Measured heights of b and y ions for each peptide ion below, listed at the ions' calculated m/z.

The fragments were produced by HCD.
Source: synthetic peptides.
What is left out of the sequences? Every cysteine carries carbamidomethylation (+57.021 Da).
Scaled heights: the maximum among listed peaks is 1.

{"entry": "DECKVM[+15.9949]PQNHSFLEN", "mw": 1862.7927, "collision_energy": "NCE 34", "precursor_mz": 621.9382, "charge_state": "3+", "msms": [[133.0608, 1.00, "y1+"], [245.0768, 0.13, "b2+"], [262.1034, 0.07, "y2+"], [267.1049, 0.01, "b4++"], [390.1568, 0.01, "b6++"], [405.1075, 0.11, "b3+"], [533.2025, 0.04, "b4+"], [609.2878, 0.02, "y5+"], [628.2634, 0.08, "b10++"], [632.2708, 0.11, "b5+"], [671.7794, 0.13, "b11++"], [745.3136, 0.09, "b12++"], [779.3062, 0.09, "b6+"], [801.8556, 0.04, "b13++"], [866.3769, 0.03, "b14++"], [1004.4176, 0.01, "b8+"], [1085.5011, 0.01, "y9+"], [1118.4604, 0.01, "b9+"]]}

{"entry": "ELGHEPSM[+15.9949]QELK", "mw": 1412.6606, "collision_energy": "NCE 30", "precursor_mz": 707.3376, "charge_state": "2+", "msms": [[147.1128, 0.18, "y1+"], [260.1969, 0.20, "y2+"], [437.2143, 0.26, "b4+"], [513.2215, 0.06, "b9++"], [517.2980, 0.02, "y4+"], [557.7635, 0.19, "y9++"], [566.2569, 0.41, "b5+"], [577.7428, 0.07, "b10++"], [586.2742, 0.35, "y10++"], [642.8163, 0.09, "y11++"], [751.3655, 0.02, "y6+"], [848.4182, 1.00, "y7+"], [897.3771, 0.06, "b8+"], [977.4608, 0.28, "y8+"], [1025.4357, 0.02, "b9+"], [1154.4783, 0.08, "b10+"], [1171.5413, 0.07, "y10+"], [1267.5624, 0.05, "b11+"]]}

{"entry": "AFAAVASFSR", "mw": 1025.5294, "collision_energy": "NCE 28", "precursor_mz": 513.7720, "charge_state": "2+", "msms": [[175.1190, 0.03, "y1+"], [219.1128, 0.71, "b2+"], [262.1510, 0.04, "y2+"], [290.1499, 0.65, "b3+"], [333.6821, 0.04, "y6++"], [361.1870, 0.34, "b4+"], [369.2007, 0.01, "y7++"], [404.7192, 0.02, "y8++"], [409.2194, 0.07, "y3+"], [460.2554, 0.09, "b5+"], [478.2534, 0.02, "y9++"], [496.2514, 0.31, "y4+"], [531.2925, 0.02, "b6+"], [567.2885, 1.00, "y5+"], [618.3246, 0.01, "b7+"], [666.3569, 0.65, "y6+"], [737.3940, 0.59, "y7+"], [808.4312, 0.91, "y8+"], [955.4996, 0.01, "y9+"]]}

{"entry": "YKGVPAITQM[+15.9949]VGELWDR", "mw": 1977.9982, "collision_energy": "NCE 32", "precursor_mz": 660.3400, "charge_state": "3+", "msms": [[175.1190, 0.33, "y1+"], [273.1577, 0.01, "b5++"], [290.1459, 0.11, "y2+"], [292.1656, 0.14, "b2+"], [349.1870, 0.04, "b3+"], [365.2183, 0.07, "b7++"], [415.7422, 0.02, "b8++"], [437.7245, 0.02, "y7++"], [448.2554, 0.22, "b4+"], [476.2252, 0.24, "y3+"], [479.7715, 0.03, "b9++"], [545.3082, 0.05, "b5+"], [553.2892, 0.08, "b10++"], [575.2715, 0.02, "y9++"], [589.3093, 0.25, "y4+"], [616.3453, 0.22, "b6+"], [718.3519, 0.15, "y5+"], [729.4294, 0.23, "b7+"], [766.3823, 0.09, "y13++"], [775.3734, 1.00, "y6+"], [830.4771, 0.06, "b8+"], [845.4371, 0.02, "b15++"], [874.4418, 0.47, "y7+"], [908.4747, 0.02, "y16++"], [1021.4772, 0.23, "y8+"], [1105.5710, 0.05, "b10+"], [1149.5358, 0.06, "y9+"], [1250.5834, 0.06, "y10+"]]}